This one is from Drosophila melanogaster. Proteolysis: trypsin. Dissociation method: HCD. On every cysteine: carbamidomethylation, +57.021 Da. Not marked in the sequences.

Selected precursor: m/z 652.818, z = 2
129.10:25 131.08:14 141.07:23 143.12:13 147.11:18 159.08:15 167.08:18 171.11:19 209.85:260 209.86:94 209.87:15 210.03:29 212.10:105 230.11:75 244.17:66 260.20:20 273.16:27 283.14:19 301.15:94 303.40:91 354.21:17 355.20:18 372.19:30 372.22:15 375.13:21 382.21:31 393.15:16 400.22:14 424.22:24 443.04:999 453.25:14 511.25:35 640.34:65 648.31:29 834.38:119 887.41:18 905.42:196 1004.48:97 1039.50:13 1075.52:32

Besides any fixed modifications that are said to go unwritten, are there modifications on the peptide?
No, none to report.

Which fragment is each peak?
  147.11 y1
  424.22 y4
  511.25 y5
  648.31 y6
  834.38 y8
  905.42 y9
  1004.48 y10
  1075.52 y11
  159.08 b2
  230.11 b3
  301.15 b4
  400.22 b5
  129.10 y1-H2O
  887.41 y9-H2O
  141.07 b2-H2O
  212.10 b3-H2O
  283.14 b4-H2O
  382.21 b5-H2O
  453.25 b6-H2O
  131.08 a2
  273.16 a4
  372.22 a5

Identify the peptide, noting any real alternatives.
{"GTAAVAGEHSGGYK": 0.99}